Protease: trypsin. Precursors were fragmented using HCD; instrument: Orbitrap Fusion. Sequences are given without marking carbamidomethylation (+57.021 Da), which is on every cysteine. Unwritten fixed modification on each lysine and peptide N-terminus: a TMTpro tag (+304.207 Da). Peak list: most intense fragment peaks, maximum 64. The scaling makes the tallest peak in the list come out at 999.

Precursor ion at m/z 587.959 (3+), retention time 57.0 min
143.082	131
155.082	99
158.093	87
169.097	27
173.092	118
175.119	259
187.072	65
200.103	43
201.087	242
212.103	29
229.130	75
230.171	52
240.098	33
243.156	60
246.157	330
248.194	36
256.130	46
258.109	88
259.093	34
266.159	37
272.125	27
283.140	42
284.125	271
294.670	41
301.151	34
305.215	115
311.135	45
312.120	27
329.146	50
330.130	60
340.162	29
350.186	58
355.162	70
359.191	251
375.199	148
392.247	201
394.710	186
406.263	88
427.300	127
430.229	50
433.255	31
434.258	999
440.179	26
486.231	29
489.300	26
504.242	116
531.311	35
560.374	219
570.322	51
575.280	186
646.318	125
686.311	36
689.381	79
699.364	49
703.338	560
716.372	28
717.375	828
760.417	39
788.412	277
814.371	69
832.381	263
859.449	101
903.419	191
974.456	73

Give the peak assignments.
175.12 y1 +R, 246.16 y2 +A, 375.20 y3 +E, 504.24 y4 +E, 575.28 y5 +A, 646.32 y6 +A, 703.34 y7 +G, 832.38 y8 +E, 903.42 y9 +A, 974.46 y10 +A, 434.26 b1 +E, 531.31 b2 +P, 717.38 b4 +GE, 788.41 b5 +A, 859.45 b6 +A, 158.09 y1-NH3, 229.13 y2-NH3, 486.23 y4-H2O, 686.31 y7-NH3, 814.37 y8-H2O, 570.32 b3-H2O, 699.36 b4-H2O, 406.26 a1, 689.38 a4, 760.42 a5, 143.08 int AA, 155.08 int PG, 173.09 int EA-CO, 187.07 int GE, 200.10 int GAA, 201.09 int EA, 240.10 int GEA-H2O, 258.11 int GEA, 259.09 int EE, 272.13 int EAA, 284.13 int PGE, 312.12 int AEE-H2O, 329.15 int GEAA, 330.13 int AEE, 355.16 int PGEA, 305.22 whole tag

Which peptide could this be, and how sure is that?
EPGEAAAEGAAEEAR
Match probability: 99%
Competing matches: none

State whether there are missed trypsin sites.
No missed cleavages.